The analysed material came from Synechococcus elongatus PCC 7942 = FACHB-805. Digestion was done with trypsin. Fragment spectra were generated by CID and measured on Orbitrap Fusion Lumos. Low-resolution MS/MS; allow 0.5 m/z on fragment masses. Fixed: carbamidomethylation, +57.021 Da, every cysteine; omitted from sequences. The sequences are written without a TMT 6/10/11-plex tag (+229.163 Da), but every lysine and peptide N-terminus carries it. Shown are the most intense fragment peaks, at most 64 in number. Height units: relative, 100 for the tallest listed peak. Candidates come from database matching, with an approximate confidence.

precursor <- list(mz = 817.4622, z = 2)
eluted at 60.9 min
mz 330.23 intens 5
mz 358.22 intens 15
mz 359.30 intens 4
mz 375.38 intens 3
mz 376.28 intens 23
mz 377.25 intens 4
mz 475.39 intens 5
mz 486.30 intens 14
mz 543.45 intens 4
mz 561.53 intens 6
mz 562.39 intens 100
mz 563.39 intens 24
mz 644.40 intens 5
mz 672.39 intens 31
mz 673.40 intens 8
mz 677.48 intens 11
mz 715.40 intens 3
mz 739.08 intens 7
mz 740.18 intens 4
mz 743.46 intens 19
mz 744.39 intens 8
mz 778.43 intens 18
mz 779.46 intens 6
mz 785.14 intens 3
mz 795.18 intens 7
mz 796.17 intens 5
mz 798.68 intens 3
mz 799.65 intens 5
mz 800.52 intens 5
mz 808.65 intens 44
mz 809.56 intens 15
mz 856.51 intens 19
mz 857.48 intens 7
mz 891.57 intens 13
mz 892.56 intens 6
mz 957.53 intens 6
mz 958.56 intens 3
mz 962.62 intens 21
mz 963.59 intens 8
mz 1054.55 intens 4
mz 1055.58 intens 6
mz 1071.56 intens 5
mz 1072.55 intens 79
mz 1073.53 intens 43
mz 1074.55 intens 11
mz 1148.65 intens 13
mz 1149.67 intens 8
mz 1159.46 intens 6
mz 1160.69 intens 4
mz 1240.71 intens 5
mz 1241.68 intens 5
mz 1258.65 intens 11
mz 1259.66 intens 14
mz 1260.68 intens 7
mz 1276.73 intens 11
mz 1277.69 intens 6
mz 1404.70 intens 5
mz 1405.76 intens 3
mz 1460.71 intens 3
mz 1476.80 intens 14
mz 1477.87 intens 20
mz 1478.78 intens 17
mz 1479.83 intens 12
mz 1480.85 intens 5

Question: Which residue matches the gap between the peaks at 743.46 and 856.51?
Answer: They sit 113.05 apart, and that matches leucine or isoleucine (L/I) (residue mass 113.08).

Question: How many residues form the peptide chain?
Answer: Number of residues: 11.

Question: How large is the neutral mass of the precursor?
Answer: The m/z less the proton mass (1.00728), all multiplied by 2, is 1632.910 Da.

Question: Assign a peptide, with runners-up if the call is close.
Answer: QQGEALTDSVK, probability 99%

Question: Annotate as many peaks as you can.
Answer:
330.23  a1
358.22  b1
376.28  y1
377.25  y1 isotope
475.39  y2
486.30  b2
543.45  b3
562.39  y3
563.39  y3 isotope
644.40  a4
672.39  b4
673.40  b4 isotope
677.48  y4
715.40  a5
743.46  b5
744.39  b5 isotope
778.43  y5
779.46  y5 isotope
808.65  precursor-H2O²⁺
856.51  b6
857.48  b6 isotope
891.57  y6
892.56  y6 isotope
957.53  b7
958.56  b7 isotope
962.62  y7
963.59  y7 isotope
1054.55  b8-H2O
1055.58  b8-NH3
1072.55  b8
1073.53  b8 isotope
1148.65  y9
1149.67  y9 isotope
1159.46  b9
1240.71  b10-H2O
1258.65  b10
1259.66  y10-NH3
1260.68  y10-NH3 isotope
1276.73  y10
1277.69  y10 isotope

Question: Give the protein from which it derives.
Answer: Methionine--tRNA ligase (metG, Q31P47), residues 391 to 401.

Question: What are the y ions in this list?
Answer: y1, y2, y3, y4, y5, y6, y7, y9 and y10.